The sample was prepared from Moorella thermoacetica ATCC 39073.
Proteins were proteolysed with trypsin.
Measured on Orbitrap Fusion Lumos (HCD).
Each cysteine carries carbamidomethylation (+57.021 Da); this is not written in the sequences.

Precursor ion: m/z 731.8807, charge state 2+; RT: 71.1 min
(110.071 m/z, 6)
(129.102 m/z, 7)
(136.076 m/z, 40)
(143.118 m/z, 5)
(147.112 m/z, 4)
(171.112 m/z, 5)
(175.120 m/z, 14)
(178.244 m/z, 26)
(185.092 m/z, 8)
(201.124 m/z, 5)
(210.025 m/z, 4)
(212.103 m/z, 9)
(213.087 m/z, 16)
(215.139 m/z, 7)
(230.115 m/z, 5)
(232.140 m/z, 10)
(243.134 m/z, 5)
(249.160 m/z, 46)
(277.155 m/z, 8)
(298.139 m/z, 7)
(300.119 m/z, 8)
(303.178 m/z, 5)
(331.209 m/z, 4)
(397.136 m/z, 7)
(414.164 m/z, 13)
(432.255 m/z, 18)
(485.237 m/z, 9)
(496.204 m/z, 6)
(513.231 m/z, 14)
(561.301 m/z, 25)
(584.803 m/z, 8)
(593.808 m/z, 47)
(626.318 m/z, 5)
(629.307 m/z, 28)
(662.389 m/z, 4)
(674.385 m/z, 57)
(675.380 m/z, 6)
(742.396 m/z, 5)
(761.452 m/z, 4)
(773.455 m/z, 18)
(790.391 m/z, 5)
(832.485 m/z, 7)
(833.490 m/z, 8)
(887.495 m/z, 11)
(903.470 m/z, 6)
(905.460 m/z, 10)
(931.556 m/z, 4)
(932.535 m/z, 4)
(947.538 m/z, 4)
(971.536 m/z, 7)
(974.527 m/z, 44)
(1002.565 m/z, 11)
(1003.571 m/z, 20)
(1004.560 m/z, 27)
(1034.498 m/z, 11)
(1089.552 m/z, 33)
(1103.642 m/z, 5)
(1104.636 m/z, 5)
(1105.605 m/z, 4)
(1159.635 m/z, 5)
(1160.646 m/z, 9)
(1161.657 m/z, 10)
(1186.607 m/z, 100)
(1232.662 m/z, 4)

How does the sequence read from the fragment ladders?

Converting the precursor at m/z 731.8807 (2+) to neutral mass gives 1461.747 Da.

y series, C-terminal residue first, counted from water plus a proton (19.018):
y1 175.120: +156.102 = R
y2 232.140: +57.020 = G
y3 331.209: +99.069 = V
y4 432.255: +101.046 = T
y5 561.301: +129.046 = E
y6 674.385: +113.084 = L/I
y7 773.455: +99.070 = V
y8 887.495: +114.040 = N
y9 974.527: +87.032 = S
y10 1089.552: +115.025 = D
y11 1186.607: +97.055 = P
Delta (MH+ - last y): 276.15 = a gap that fits L/I + Y (order open)

Sequence with mass gaps: {276.15}PDSNVLETVGR. Read L as L or I.

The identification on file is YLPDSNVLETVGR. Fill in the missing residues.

276.15: YL, 276.147 by calculation
Peptide mass: 1461.746 Da (calculated).

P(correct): 0.99
Fragment matches:
y_11	1186.607
y_6	674.385
y_11^2	593.808
a_2	249.160
y_9	974.527
immonium Y	136.076
y_10	1089.552
y_5	561.301
y_7	773.455
y_4	432.255
internal PD	213.087
y_1	175.120
internal PDSNV	513.231
internal PDSN	414.164
y_8	887.495
y_2	232.140
y_11-H2O^2	584.803
internal PD-CO	185.092
b_2	277.155
internal PDS	300.119
internal LE-CO	215.139
internal PDSNVL	626.318
internal LE	243.134
internal TV	201.124
y_3	331.209
Looks chimeric with: VSEIEYIPPEMR, 2+, precursor 731.87. Ions: y_5 629.307, y_6 742.396, y_7 905.460, y_8 1034.498